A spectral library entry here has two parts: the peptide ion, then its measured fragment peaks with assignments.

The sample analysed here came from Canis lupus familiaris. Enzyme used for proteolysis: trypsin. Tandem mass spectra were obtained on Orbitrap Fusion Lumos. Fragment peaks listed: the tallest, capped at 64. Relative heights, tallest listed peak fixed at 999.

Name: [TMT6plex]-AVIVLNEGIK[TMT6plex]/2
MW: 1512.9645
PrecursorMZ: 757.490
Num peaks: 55
108.119 33
109.404 36
110.071 62
113.468 39
114.127 64
114.315 53
146.712 47
148.039 43
152.746 53
158.055 47
170.145 50
173.149 67
176.159 60
194.705 58
201.448 55
230.170 999 cleaved tag
246.704 58
273.212 175 a1
301.207 534 b1
315.260 80
372.281 193 a2
376.275 588 y1
400.276 869 b2
404.696 66
473.331 66
485.364 96 a3
489.290 62
489.361 74 y2
512.360 66
513.360 866 b3
546.382 432 y3
584.434 78 a4
612.429 759 b4
615.311 65
657.364 74
659.408 73
675.425 117 y4
683.045 61
725.512 250 b5
747.415 78
748.978 106 prec-NH3^2
772.442 71 y5-NH3
789.467 294 y5
839.556 88 b6
867.169 76
902.552 388 y6
968.599 180 b7
1001.620 307 y7
1025.619 129 b8
1114.702 203 y8
1213.768 196 y9
1284.810 79
1341.843 109
1355.844 100
1358.863 254
Reliability: 0.99

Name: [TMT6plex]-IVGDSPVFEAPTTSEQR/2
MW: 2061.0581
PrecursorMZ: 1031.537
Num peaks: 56
100.013 40
101.899 34
103.797 42
106.654 35
108.958 45
110.189 35
116.066 88
116.434 50
121.887 41
132.995 48
142.207 48
151.727 54
154.087 54
165.181 55
170.682 54
173.149 67
175.119 97 y1
186.152 71
186.249 54
189.275 58
197.127 83 internal PV
230.158 64
230.170 999 cleaved tag
297.675 64
303.178 302 y2
315.259 519 a1
337.194 69
343.254 679 b1
442.323 220 b2
460.359 69
499.343 73 b3
519.254 75 y4
550.318 69
614.372 755 b4
669.852 67
673.410 117 a5
693.369 83
701.404 213 b5
729.096 71
818.403 260 y7
889.438 302 y8
897.524 139 b7
1018.484 85 y9
1023.035 143
1173.638 151 b9
1244.674 126 b10
1271.638 73
1344.339 85
1361.671 140 y12
1431.697 98
1448.708 231 y13
1449.707 570
1620.749 100 y15
1720.824 230
1907.954 227
1978.895 75
Reliability: 0.99